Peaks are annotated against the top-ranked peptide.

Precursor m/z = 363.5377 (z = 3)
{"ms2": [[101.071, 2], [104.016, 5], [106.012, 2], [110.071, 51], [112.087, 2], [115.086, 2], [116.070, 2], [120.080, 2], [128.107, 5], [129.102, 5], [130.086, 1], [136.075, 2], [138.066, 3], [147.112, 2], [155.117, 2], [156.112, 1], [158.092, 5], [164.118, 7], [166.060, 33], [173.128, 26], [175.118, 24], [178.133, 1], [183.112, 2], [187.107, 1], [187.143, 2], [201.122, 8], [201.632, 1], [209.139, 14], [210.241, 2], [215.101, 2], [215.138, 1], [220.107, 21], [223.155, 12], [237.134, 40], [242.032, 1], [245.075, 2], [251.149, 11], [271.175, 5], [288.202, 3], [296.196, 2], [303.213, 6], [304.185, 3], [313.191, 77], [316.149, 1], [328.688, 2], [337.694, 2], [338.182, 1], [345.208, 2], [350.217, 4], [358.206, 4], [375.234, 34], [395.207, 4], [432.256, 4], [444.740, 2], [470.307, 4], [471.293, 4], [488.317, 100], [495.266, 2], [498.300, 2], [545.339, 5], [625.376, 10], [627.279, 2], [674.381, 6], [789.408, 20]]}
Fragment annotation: y1 +R = 175.118, y2 +K = 303.213, y3 +E = 432.256, y4 +I = 545.339, y5 +E = 674.381, y5²⁺ = 337.694, y6 +D = 789.408, y6²⁺ = 395.207, y7²⁺ +V = 444.740, y8²⁺ +T = 495.266, b2 +VT = 201.122, y1-NH3 = 158.092, y5-H2O²⁺ = 328.688, b2-H2O = 183.112, a2 = 173.128, immonium R-NH3 = 112.087
Candidate: VTVDEIEKR
Match probability: 99%
Elemental formula: C46H81N13O17
Precursor mass error: +3.6 ppm
Explained intensity: 19%
Bond coverage: 8 of 8
Precursor neutral mass: 1087.591 Da

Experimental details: Digestion protease: trypsin. The mass spectrometer was Q Exactive HF.